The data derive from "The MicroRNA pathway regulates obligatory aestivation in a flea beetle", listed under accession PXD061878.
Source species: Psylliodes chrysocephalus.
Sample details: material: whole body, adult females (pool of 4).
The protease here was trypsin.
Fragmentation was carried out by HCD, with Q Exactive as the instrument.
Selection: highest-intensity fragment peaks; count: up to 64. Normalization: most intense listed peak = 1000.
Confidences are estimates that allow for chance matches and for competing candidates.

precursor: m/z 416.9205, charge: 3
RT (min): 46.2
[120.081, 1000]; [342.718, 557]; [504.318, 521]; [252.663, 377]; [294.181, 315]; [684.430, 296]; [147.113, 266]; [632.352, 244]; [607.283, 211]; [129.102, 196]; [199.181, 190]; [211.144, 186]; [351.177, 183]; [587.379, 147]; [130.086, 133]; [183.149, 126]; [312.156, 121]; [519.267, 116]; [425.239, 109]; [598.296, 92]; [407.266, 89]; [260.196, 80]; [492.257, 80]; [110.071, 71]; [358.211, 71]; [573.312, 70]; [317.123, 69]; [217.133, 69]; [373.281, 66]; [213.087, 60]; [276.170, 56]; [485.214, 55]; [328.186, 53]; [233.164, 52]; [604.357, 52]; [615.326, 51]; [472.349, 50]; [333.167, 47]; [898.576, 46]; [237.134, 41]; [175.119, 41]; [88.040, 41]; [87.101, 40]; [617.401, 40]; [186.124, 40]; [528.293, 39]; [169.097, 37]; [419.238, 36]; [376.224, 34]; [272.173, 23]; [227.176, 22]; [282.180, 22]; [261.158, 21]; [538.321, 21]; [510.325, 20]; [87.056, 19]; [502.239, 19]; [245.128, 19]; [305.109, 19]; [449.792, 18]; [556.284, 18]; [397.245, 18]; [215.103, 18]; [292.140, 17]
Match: NVHPALLPLFK, probability 0.99
Monoisotopic mass: 1247.7390 Da; Precursor mass error: +0.5 ppm; Organism: Psylliodes chrysocephalus; Peptide ends: one end was not made by the enzyme; Order taken from the database: N1-H3, P4-A5
Peak identities: {"a1": 87.056, "imm. H": 110.071, "imm. F": 120.081, "y1-H2O": 129.102, "y1-NH3": 130.086, "y1": 147.113, "PA internal": 169.097, "LP-CO internal": 183.149, "a2": 186.124, "LL-CO internal": 199.181, "LP internal": 211.144, "LL internal": 227.176, "LF-CO internal": 233.164, "VH internal": 237.134, "y4^2": 252.663, "LF internal": 261.158, "y2-H2O": 276.170, "PAL internal": 282.180, "y2": 294.181, "b3-H2O": 333.167, "b3": 351.177, "PLF internal": 358.211, "y3": 407.266, "HPAL internal": 419.238, "y8^2": 449.792, "b5-NH3": 502.239, "y4": 504.318, "b5": 519.267, "a6": 604.357, "b6-NH3": 615.326, "y5": 617.401, "b6": 632.352, "y8": 898.576}